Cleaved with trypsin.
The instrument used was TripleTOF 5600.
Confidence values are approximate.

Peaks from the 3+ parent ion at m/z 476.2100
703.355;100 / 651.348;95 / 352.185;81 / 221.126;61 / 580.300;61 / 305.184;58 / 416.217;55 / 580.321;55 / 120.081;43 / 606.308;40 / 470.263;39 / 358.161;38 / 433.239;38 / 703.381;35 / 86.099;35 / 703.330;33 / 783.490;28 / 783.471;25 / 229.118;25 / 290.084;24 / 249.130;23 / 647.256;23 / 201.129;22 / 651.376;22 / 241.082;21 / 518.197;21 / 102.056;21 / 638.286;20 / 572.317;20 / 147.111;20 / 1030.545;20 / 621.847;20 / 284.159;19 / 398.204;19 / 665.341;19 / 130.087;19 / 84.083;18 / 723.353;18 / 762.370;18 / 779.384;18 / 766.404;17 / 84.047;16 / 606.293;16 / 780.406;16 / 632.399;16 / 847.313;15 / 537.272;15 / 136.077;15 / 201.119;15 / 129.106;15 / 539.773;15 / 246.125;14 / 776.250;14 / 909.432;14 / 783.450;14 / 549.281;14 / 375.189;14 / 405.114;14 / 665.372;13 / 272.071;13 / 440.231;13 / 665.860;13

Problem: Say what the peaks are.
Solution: 86.099 imm. L/I, 102.056 imm. E, 120.081 imm. F, 130.087 y1-NH3, 147.111 y1, 229.118 b2, 305.184 y3, 358.161 b3, 416.217 y4-NH3, 433.239 y4, 518.197 b4, 580.300 y5, 651.348 y6, 762.370 y7-H2O, 847.313 b7, 909.432 y8

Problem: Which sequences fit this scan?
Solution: LDEC(+57.02)EEAFQGTK
Estimated probability: 0.99
Not ruled out: none in contention

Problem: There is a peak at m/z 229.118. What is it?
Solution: The identity of the m/z 229.118 peak is b2: the first 2 residues (LD), charge 1+.

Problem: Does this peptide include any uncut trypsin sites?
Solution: No.

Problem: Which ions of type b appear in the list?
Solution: b2, b3, b4 and b7.

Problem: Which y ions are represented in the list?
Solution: y1, y3, y4, y5, y6 and y8.